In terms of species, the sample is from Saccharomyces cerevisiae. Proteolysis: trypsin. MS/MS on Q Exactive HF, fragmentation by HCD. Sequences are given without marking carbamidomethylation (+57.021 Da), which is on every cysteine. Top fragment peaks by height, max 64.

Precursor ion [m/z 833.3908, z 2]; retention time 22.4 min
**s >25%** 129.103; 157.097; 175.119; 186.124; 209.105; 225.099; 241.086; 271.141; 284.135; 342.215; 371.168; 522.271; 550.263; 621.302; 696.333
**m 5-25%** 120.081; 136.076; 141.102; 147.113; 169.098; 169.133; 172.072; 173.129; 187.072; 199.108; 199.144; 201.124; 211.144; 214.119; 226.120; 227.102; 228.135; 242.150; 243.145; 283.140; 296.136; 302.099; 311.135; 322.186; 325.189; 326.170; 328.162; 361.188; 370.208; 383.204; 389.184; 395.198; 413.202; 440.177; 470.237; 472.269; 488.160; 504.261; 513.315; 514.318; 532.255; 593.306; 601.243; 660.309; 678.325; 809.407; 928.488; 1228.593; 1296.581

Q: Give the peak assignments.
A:
284.14	y3+ +HAG
371.17	y4+ +S
470.24	y5+ +V
696.33	y7+ +PE
1296.58	y13+
157.10	b2+ +VG
271.14	b3+ +N
370.21	b4+ +V
678.33	y7-H2O+
129.10	a2+
243.15	a3+
342.22	a4+
296.14	internal-SHA
302.10	internal-GED
326.17	internal-PEV
328.16	internal-GNVG
413.20	internal-PEVS
550.26	internal-PEVSH
621.30	internal-PEVSHA

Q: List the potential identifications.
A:
- VGNVGEDDAIPEVSHAG (very strong, 99%)